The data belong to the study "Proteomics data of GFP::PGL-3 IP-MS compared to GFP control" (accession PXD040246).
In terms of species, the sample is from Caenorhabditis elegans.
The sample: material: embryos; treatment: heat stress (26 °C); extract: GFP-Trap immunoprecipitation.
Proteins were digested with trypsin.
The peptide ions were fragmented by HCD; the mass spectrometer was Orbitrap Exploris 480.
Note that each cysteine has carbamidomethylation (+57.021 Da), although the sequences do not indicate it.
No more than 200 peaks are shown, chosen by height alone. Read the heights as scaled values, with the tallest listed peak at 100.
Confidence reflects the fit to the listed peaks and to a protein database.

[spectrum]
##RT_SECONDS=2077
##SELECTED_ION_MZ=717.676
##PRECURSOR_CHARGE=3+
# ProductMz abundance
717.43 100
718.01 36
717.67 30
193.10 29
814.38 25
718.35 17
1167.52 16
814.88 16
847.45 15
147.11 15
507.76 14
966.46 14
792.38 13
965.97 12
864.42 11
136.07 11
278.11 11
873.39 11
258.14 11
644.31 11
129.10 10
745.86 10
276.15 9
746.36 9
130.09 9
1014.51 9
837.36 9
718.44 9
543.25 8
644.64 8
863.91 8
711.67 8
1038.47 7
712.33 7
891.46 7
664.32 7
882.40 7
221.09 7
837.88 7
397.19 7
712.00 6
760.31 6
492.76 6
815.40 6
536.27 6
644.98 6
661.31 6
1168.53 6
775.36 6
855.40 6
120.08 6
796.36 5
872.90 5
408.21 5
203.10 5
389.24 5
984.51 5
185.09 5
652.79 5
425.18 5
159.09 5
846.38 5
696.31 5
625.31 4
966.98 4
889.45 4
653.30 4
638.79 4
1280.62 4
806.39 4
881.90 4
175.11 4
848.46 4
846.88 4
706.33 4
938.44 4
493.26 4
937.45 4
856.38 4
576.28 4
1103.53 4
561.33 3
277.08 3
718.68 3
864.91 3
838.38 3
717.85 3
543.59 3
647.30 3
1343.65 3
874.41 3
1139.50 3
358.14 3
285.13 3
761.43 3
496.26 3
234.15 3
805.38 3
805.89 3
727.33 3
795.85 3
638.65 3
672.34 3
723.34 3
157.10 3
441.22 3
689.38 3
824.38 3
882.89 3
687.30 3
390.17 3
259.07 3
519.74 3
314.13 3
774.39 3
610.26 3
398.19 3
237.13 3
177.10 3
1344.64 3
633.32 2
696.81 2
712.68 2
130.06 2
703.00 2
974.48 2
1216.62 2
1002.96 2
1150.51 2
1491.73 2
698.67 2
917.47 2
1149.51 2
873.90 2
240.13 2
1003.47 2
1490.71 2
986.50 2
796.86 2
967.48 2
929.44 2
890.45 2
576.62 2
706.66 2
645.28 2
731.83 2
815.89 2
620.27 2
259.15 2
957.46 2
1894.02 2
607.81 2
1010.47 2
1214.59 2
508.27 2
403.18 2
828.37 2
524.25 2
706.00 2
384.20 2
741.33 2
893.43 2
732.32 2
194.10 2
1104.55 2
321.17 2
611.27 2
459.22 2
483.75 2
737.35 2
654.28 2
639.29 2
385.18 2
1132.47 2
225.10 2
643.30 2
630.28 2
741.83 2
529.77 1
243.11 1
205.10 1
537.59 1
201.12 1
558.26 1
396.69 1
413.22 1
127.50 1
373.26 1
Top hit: GYGFVHFETEHSAQTAIEK [0.99]
Modifications: none
Elemental formula: C97H139N25O31
Bond coverage: 18 of 18
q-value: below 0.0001
Source protein: Polyadenylate-binding protein (pab-2, Q19579)
Taxon: Caenorhabditis elegans
Stretches of unproven order: none
Annotated peaks:
- a2, 193.10
- y14^2, 814.38
- b10, 1167.52
- y14^2 13C, 814.88
- y8, 847.45
- y1, 147.11
- y17^2, 965.97
- y15^2 13C, 864.42
- Imm-Y, 136.07
- b3, 278.11
- b16-NH3^2, 873.39
- y2-H2O, 258.14
- y17^3, 644.31
- y1-H2O, 129.10
- y13^2, 745.86
- y2, 276.15
- y13^2 13C, 746.36
- y1-NH3, 130.09
- b15-H2O^2, 837.36
- y17^3 13C, 644.64
- y15^2, 863.91
- p-H2O^3, 711.67
- b9, 1038.47
- p-H2O^3 13C2, 712.33
- b16^2 13C, 882.40
- b2, 221.09
- a4, 397.19
- p-H2O^3 13C, 712.00
- y9^2, 492.76
- b6, 661.31
- b10 13C, 1168.53
- y15-NH3^2, 855.40
- Imm-F, 120.08
- b14^2 13C, 796.36
- b16-H2O^2, 872.90
- y3, 389.24
- y9, 984.51
- b11^2, 652.79
- b4, 425.18
- b15^2, 846.38
- b12^2, 696.31
- y16^3, 625.31
- b11^2 13C, 653.30
- y14-H2O^2 13C2, 806.39
- b16^2, 881.90
- y8 13C, 848.46
- b15^2 13C, 846.88
- b17^2, 938.44
- y9^2 13C, 493.26
- y16^2, 937.45
- y5, 561.33
- y15^2 13C2, 864.91
- y12, 1343.65
- int. HF, 285.13
- a5, 496.26
- y14-H2O^2, 805.38
- y14-H2O^2 13C, 805.89
- b14^2, 795.85
- y12^2, 672.34
- y6, 689.38
- b16^2 13C2, 882.89
- b12-H2O^2, 687.30
- b9^2, 519.74
- a4 13C, 398.19
- int. VH, 237.13
- int. GF-CO, 177.10
- a6, 633.32
- b12^2 13C, 696.81
- b18^2, 1002.96
- b10-H2O 13C, 1150.51
- y18^3, 698.67
- b10-H2O, 1149.51
- b18^2 13C, 1003.47
- y13, 1490.71
- b14^2 13C2, 796.86
- b17-H2O^2, 929.44
- b13^2, 731.83
- y2-H2O 13C, 259.15
- y17-NH3^2, 957.46
- y11^2, 607.81
- a9, 1010.47
- y11, 1214.59
- b5, 524.25
- int. FVH, 384.20
- a2 13C, 194.10
- y9-H2O^2, 483.75
- y13-NH3^2, 737.35
- int. HS, 225.10
- b6-H2O, 643.30
- int. GF, 205.10